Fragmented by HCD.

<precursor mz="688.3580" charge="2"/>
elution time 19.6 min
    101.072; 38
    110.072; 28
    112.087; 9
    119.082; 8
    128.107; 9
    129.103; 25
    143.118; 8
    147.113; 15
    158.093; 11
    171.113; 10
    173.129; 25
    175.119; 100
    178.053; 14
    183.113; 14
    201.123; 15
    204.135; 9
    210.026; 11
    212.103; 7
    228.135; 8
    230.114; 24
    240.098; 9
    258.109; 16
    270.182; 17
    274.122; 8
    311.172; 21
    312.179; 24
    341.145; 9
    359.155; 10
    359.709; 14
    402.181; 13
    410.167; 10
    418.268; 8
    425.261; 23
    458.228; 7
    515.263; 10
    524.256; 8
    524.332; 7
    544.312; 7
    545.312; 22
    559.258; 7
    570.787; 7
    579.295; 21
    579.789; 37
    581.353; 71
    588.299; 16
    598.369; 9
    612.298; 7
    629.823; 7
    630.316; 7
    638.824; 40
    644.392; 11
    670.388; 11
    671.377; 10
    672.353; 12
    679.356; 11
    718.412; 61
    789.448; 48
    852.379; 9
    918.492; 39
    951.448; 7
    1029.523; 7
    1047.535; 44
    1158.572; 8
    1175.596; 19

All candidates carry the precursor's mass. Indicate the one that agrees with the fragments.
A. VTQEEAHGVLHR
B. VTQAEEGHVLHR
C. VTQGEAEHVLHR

Option A, VTQEEAHGVLHR. Per candidate, the matched b and y ions number 17 for A, 13 for B and 11 for C.

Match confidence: 99%
Explained peaks: 101.07 = Imm-Q, 110.07 = Imm-H, 112.09 = Imm-R-NH3, 158.09 = y1-NH3+, 173.13 = a2+, 175.12 = y1+, 183.11 = b2-H2O+, 201.12 = b2+, 212.10 = TQ-H2O internal, 230.11 = TQ internal, 240.10 = QE-H2O internal, 258.11 = QE internal, 270.18 = GVL internal, 311.17 = b3-H2O+, 312.18 = y2+, 341.15 = TQE-H2O internal, 359.16 = TQE internal, 359.71 = y6++, 425.26 = y3+, 458.23 = b4+, 515.26 = y9-H2O++, 524.26 = b10-NH3++, 524.33 = y4+, 579.30 = y10-H2O++, 579.79 = y10-NH3++, 581.35 = y5+, 588.30 = y10++, 629.82 = y11-H2O++, 630.32 = y11-NH3++, 638.82 = y11++, 679.36 = precursor-H2O++, 718.41 = y6+, 789.45 = y7+, 852.38 = b8+, 918.49 = y8+, 951.45 = b9+, 1029.52 = y9-H2O+, 1047.54 = y9+, 1158.57 = y10-NH3+, 1175.60 = y10+